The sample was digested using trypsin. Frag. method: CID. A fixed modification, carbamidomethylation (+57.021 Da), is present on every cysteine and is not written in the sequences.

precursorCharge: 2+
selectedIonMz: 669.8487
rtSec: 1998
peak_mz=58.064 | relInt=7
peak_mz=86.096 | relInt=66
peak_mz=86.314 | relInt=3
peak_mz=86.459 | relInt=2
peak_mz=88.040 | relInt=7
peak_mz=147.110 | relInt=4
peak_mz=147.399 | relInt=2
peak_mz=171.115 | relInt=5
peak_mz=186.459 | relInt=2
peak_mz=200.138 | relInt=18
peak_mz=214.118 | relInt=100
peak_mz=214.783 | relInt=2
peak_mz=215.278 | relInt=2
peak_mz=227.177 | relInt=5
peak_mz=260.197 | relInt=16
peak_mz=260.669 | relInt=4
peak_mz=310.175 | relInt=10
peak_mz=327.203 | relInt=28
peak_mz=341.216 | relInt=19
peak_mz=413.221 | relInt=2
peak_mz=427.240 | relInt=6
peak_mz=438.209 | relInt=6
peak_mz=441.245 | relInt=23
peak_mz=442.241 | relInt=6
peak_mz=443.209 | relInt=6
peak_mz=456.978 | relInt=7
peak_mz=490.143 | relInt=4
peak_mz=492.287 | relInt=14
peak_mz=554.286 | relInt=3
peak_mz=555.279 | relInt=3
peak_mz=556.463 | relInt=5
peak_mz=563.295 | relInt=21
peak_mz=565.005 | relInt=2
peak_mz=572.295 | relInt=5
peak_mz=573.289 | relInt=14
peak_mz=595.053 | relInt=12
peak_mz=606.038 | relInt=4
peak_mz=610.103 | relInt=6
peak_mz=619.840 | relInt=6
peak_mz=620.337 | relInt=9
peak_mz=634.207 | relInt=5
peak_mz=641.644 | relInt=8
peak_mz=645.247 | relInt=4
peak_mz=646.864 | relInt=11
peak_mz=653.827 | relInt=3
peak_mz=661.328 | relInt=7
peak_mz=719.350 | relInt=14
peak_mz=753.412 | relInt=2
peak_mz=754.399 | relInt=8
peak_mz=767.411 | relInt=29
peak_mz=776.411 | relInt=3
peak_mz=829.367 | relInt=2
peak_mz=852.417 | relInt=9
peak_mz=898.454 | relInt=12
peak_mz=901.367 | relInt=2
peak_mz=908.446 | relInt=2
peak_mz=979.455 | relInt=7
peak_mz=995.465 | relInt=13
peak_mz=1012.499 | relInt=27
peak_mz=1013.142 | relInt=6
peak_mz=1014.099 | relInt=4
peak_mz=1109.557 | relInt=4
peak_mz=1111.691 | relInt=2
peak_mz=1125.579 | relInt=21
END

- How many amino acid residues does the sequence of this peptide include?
  A total of 11 residues.

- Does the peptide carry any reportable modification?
  Yes - carbamylation on the N-terminus.

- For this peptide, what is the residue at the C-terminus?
  K = lysine.

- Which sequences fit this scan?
  [+43.0058]-GILNMFQMTIK
Confidence in the match: 90%

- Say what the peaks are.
  86.096 imm. L/I, 147.110 y1+, 214.118 b2+, 227.177 int IL, 260.197 y2+, 327.203 b3+, 341.216 int ILN, 441.245 b4+, 492.287 y4+, 554.286 b5-H2O+, 563.295 y9++, 572.295 b5+, 619.840 y10++, 620.337 y5+, 661.328 precursor-NH3++, 719.350 b6+, 767.411 y6+, 898.454 y7+, 995.465 y8-NH3+, 1012.499 y8+, 1125.579 y9+